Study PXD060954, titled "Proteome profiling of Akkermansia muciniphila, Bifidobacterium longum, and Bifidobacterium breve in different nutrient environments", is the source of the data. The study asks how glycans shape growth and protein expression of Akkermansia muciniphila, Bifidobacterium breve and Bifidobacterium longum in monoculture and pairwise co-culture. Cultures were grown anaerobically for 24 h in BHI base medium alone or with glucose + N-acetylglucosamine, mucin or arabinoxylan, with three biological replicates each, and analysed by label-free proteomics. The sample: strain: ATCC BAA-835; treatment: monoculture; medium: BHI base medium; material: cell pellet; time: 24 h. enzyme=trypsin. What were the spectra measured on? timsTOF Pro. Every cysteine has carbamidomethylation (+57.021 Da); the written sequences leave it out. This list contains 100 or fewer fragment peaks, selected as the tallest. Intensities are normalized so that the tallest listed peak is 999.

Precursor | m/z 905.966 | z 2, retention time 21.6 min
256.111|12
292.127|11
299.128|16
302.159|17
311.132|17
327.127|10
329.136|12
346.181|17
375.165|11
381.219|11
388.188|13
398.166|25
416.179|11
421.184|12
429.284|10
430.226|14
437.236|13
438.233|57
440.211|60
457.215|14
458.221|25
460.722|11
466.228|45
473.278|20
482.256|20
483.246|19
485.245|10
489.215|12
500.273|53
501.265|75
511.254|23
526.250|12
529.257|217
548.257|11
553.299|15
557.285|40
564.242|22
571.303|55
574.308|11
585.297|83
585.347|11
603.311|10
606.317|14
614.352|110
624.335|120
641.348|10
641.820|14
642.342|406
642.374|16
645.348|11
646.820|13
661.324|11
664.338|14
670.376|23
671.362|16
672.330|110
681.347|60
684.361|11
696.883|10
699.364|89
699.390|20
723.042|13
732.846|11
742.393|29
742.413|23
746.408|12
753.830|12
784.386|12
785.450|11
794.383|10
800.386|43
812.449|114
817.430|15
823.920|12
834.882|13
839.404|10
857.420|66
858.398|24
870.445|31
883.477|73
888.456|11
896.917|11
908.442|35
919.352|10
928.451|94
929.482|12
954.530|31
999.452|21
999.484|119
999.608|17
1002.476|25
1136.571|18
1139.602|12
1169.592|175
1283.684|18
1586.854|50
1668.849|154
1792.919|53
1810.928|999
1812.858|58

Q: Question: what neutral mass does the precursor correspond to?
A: 1809.917 Da = 2 × (m/z − 1.00728).

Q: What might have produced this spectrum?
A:
- AAQ[+0.9840]GSLIGIAAGQSFGSFK (prob. 95%)

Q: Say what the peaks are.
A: internal SFG at 292.127; b4-H2O at 311.132; y3 at 381.219; b5-H2O at 398.166; b5 at 416.179; y4 at 438.233; a6 at 501.265; b6-H2O at 511.254; b6 at 529.257; y5 at 585.297; a7 at 614.352; b7-H2O at 624.335; b7 at 642.342; y6 at 672.330; b8-H2O at 681.347; b8 at 699.364; y7 at 800.386; b9 at 812.449; y8-H2O at 839.404; y8 at 857.420; y18 2+ at 870.445; b10 at 883.477; y9 at 928.451; b11 at 954.530; y10 at 999.484; b13 at 1139.602; y12 at 1169.592; y17 at 1668.849; parent at 1810.928